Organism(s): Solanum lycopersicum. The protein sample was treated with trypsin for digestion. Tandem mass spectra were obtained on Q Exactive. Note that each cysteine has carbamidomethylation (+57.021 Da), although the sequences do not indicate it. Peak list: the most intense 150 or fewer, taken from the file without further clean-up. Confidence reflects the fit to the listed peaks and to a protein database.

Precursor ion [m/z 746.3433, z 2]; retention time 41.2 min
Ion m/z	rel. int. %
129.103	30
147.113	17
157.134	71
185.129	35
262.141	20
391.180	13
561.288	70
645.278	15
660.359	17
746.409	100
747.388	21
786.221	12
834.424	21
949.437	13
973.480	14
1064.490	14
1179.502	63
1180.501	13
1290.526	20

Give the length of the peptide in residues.
Its length is 14 residues.

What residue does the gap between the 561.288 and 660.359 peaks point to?
gap=99.071; residue=valine (V); residue mass=99.068

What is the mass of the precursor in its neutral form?
1490.672 Da, i.e. (m/z − 1.00728) × 2.

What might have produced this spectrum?
ALQDDDSSVGLEDK, probability 99%

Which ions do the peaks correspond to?
147.113  y1
262.141  y2
391.180  y3
561.288  y5
660.359  y6
834.424  y8
1064.490  y10
1179.502  y11
185.129  b2
129.103  y1-18
1290.526  y12-17
645.278  y12-18(2+)
157.134  a2
1180.501  y11 M+1